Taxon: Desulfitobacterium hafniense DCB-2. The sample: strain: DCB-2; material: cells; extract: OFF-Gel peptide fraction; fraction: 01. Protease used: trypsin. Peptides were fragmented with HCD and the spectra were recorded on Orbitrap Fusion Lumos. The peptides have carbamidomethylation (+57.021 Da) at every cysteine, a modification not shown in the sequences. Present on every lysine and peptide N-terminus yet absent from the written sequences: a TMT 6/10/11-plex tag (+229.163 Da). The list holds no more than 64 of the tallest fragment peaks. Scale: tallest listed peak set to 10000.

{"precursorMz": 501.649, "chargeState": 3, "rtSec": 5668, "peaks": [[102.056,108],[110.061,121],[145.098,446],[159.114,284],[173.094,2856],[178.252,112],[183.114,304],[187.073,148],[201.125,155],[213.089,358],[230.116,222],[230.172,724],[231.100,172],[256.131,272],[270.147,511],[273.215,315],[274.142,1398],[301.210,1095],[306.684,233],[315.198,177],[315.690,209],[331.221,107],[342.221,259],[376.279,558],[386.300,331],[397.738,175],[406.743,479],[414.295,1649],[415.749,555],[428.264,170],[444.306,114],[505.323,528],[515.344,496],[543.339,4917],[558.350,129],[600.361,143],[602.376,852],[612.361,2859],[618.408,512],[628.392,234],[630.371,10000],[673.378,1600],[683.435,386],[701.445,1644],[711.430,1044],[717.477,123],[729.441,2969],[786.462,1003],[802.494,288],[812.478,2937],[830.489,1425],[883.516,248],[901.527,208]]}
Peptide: TINDLVLEK (0.90)
Mods: only the fixed ones | Elemental formula: C62[13C]8H121N13[15N]2O20 | Cleavages seen: 8 of 8 | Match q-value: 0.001 | Protein: Elongation factor Ts (tsf, B8FRG4) | Position in protein: 170-178 | Order not fixed by the main ion series: none
Annotation:
mz,ion
102.056,Imm-E
230.172,tag ion
331.221,b1
376.279,y1
444.306,b2
505.323,y2
558.350,b3
618.408,y3
673.378,b4
717.477,y4
786.462,b5